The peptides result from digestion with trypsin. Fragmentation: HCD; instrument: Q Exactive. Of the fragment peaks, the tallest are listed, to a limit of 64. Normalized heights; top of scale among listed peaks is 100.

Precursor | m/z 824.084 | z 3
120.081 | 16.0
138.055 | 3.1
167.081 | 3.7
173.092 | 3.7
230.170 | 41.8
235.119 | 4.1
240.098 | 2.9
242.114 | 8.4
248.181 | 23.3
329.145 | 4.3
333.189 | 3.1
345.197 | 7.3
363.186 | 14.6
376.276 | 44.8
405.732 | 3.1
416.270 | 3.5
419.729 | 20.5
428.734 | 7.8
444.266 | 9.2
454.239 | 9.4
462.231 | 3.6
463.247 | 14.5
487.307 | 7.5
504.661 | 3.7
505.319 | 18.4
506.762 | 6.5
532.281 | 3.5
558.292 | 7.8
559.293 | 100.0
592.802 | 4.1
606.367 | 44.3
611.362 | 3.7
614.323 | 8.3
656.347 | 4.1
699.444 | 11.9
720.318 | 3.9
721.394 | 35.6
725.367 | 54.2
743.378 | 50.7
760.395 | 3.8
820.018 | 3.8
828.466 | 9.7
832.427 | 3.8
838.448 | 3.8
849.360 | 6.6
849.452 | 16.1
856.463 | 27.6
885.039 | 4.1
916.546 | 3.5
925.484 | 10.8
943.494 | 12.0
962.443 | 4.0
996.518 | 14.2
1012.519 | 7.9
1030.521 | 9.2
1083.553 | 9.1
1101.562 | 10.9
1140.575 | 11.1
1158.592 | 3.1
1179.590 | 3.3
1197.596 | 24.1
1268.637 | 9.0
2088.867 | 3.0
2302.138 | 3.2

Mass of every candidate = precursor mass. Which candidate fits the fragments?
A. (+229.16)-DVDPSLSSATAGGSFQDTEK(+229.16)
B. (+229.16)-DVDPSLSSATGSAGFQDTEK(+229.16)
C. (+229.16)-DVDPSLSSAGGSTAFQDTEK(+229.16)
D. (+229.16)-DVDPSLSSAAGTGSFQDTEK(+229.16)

The peptide is (+229.16)-DVDPSLSSATAGGSFQDTEK(+229.16) (A).

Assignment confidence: firm
Explained peaks: 120.081 is immonium F, 173.092 is int AT, 230.170 is cleaved tag, 345.197 is b(1), 376.276 is y(1), 416.270 is a(2), 444.266 is b(2), 487.307 is y(2)-H2O, 505.319 is y(2), 559.293 is b(3), 606.367 is y(3), 656.347 is b(4), 721.394 is y(4), 725.367 is b(5)-H2O, 743.378 is b(5), 828.466 is a(6), 832.427 is y(5)-NH3, 838.448 is b(6)-H2O, 849.452 is y(5), 856.463 is b(6), 925.484 is b(7)-H2O, 943.494 is b(7), 996.518 is y(6), 1012.519 is b(8)-H2O, 1030.521 is b(8), 1083.553 is y(7), 1101.562 is b(9), 1140.575 is y(8), 1179.590 is y(9)-H2O, 1197.596 is y(9), 1268.637 is y(10)
Probably mixed in: (+229.16)-K(+229.16)K(+229.16)M(+15.99)QQNIQELEEQLEEEESAR/4 at m/z 823.94, with 333.189 is y(3), 462.231 is y(4), 720.318 is y(6), 849.360 is y(7), 962.443 is y(8)